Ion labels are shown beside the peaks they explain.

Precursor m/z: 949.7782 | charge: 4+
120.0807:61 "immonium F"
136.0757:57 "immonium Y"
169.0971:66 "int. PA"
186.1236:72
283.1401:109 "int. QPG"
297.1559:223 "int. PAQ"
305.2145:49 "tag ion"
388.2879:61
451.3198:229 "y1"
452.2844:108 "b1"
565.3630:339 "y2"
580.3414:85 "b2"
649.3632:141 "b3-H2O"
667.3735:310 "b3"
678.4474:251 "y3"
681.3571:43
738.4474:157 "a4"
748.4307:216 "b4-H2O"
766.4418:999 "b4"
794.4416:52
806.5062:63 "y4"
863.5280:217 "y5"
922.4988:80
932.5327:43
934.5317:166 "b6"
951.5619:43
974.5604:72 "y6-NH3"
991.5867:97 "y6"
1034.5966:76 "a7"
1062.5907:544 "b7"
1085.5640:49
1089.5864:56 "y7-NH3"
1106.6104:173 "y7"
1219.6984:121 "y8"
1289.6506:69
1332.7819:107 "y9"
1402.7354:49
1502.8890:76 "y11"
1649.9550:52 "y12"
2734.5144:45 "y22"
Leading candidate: [+304.2071]-FQSVPAQPGQTSPLLQYFGILLDQGQLNK[+304.2071] (0.99)
Chemical formula: C162[13C]14H277N39[15N]4O49
Error: -0.5 ppm
Explained intensity: 90%
Precursor neutral mass: 3795.084 Da
Residues whose order the peaks leave open: P5-A6, P8-Y17, G19-I20

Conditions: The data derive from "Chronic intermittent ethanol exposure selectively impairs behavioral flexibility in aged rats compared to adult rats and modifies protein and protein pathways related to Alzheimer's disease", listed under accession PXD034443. organism=Rattus norvegicus. Protein digestion was performed with trypsin. Measurements were performed with Q Exactive HF as the instrument.